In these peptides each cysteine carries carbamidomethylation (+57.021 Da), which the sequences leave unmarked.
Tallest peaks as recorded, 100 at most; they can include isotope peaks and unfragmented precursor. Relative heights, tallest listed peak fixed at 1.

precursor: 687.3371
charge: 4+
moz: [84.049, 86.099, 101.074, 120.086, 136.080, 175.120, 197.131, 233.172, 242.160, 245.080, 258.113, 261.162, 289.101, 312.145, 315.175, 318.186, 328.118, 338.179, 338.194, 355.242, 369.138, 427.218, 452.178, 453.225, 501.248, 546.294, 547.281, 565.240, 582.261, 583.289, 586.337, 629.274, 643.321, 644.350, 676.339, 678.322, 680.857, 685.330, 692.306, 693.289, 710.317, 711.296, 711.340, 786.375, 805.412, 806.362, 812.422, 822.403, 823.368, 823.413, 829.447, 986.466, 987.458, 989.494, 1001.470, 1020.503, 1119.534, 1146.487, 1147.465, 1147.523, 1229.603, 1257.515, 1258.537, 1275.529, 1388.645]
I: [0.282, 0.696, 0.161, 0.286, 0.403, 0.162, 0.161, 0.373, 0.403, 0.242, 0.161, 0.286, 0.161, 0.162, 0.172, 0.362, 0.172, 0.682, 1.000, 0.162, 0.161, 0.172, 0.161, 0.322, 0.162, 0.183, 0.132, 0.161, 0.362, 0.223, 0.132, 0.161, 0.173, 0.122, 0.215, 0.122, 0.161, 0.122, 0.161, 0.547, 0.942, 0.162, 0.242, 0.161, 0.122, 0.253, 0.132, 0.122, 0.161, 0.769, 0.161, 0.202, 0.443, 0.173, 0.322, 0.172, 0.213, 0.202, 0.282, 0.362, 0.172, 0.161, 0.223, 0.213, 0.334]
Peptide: FLGLDEEQSVQLLQCYLQEDYR
Match probability: 90%
PTMs: only the fixed ones; Mass error: +8.6 ppm; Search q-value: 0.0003; Protein: Nucleoporin NUP188 (NUP188, Q5SRE5); Observed mass: 2745.319 Da
What each peak is:
mz,ion
710.317,y5
823.413,y6
86.099,immonium L/I
338.179,y2
693.289,y5-NH3
136.080,immonium Y
318.186,b3
582.261,y4
1001.470,b9-H2O
261.162,b2
806.362,y6-NH3
986.466,y7
1146.487,y8
546.294,b5
175.120,y1
565.240,y8-NH3²⁺
629.274,y9-NH3²⁺
692.306,y5-H2O
786.375,b7-H2O
1257.515,y9-NH3
685.330,y10-H2O²⁺

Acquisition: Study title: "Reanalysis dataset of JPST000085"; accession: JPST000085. This sample is of Homo sapiens origin. Recorded for this sample: strain: 585A1 induced pluripotent stem cell line; material: cells. The digest was prepared with trypsin. The peptides were measured on TripleTOF 5600.